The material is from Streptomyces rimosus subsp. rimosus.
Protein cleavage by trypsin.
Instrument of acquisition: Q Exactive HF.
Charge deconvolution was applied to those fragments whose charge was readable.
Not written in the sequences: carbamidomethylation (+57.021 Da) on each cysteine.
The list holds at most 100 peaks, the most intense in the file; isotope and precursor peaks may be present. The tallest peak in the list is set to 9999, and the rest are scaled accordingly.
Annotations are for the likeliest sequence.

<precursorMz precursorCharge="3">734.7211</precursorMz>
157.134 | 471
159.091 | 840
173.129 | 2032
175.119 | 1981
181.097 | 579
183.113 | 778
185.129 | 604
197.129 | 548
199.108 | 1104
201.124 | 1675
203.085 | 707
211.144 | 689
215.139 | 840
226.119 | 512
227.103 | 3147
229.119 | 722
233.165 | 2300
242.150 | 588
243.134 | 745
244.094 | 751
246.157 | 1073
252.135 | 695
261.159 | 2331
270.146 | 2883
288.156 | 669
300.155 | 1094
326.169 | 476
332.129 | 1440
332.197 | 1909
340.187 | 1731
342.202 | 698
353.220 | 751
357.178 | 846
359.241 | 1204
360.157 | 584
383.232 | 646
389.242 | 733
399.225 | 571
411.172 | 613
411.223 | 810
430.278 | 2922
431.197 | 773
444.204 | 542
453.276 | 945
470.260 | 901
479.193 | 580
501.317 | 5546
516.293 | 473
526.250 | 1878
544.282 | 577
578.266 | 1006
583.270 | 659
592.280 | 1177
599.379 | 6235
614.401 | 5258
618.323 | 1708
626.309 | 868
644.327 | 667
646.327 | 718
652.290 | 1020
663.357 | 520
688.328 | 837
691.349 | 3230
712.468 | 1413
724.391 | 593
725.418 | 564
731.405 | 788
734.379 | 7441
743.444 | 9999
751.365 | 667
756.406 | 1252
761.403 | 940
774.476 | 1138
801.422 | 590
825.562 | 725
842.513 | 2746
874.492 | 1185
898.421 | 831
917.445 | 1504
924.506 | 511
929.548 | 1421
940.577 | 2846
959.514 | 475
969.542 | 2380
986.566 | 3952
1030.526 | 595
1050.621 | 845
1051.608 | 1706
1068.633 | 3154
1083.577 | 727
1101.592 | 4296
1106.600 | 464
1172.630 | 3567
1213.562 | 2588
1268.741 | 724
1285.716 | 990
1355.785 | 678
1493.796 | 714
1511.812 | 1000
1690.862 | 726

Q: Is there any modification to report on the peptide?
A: No, there is none to report.

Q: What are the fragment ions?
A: 157.13 is internal IA-CO; 175.12 is y1; 185.13 is internal IA; 197.13 is internal VP; 199.11 is internal PE-CO; 201.12 is internal EV-CO; 203.09 is internal AM; 215.14 is internal EI-CO; 227.10 is internal PE; 229.12 is internal EV; 233.17 is a2; 243.13 is internal EI; 244.09 is internal ADG; 246.16 is y2; 261.16 is b2; 300.16 is internal IAD; 332.13 is internal AME; 332.20 is b3; 340.19 is internal PEI; 342.20 is internal VEI; 357.18 is internal IADG; 359.24 is y3; 360.16 is internal MEV; 411.22 is internal PEIA; 430.28 is y4; 431.20 is internal AMEV; 479.19 is internal FAME; 501.32 is y5; 526.25 is internal PEIAD; 583.27 is internal PEIADG; 592.28 is b5; 614.40 is y6; 663.36 is a6; 691.35 is b6; 743.44 is y7; 756.41 is y15^2+; 842.51 is y8; 917.45 is b8; 929.55 is y9; 969.54 is y10-NH3; 986.57 is y10; 1030.53 is b9; 1083.58 is y11-H2O; 1101.59 is y11; 1172.63 is y12; 1285.72 is y13; 1493.80 is y15-H2O; 1511.81 is y15

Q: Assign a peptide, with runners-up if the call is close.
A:
1. LFAMEVPEIADGSVEIAAIAR (0.99)

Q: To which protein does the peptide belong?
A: Transcription termination/antitermination protein NusA (nusA, A0ABY3Z2B0), residues 188 to 208.

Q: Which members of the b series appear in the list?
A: b2, b3, b5, b6, b8 and b9.

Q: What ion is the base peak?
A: The peak at m/z 743.444 is y7: the last 7 residues (EIAAIAR), charge 1+.

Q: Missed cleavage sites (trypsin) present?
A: It has none.